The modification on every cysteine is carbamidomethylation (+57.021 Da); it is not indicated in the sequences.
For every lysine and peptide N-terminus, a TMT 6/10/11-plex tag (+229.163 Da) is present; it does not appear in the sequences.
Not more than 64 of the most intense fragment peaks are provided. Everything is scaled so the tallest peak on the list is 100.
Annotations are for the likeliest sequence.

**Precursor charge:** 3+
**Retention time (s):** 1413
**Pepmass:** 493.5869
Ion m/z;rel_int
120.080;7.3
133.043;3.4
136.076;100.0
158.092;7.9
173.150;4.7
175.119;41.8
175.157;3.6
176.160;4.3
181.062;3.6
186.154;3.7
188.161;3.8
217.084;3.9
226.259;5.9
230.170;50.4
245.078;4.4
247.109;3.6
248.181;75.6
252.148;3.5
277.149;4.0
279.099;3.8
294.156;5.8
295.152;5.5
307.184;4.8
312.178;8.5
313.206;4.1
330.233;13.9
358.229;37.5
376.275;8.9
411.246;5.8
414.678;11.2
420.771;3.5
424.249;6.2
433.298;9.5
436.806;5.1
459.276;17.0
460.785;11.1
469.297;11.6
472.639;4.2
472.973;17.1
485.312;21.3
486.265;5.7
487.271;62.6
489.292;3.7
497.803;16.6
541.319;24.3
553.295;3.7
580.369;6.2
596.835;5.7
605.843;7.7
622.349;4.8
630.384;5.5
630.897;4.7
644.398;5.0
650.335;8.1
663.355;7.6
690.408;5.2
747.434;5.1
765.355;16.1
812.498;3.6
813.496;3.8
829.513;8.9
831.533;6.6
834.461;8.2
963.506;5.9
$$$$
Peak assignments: 120.080 -> Imm-F, 133.043 -> Imm-C(cam), 230.170 -> whole tag, 277.149 -> b3++, 376.275 -> y1, 414.678 -> b5++, 424.249 -> b2, 433.298 -> y2, 553.295 -> b3, 580.369 -> y3
Suggested sequence: GHECDAFGK (0.90)
Formula: C58[13C]8H101N15[15N]2O19S
Monoisotopic mass: 1477.7389 Da
Mass error: -0.0 ppm
Cleavages seen: 6 of 8
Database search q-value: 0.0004
Protein's organism: Homo sapiens
Measured neutral mass: 1477.739 Da
Residues the ladder does not order: G1-H2, C4-D5

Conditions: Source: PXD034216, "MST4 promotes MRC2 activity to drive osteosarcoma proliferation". The biological material was derived from Homo sapiens. Sample conditions: strain: SaOS-2; material: osteosarcoma cells; tmt mix: MST4 overexpression and empty vector control, three replicates each. Proteins were digested with trypsin. Precursors were fragmented using HCD; instrument: Orbitrap Fusion.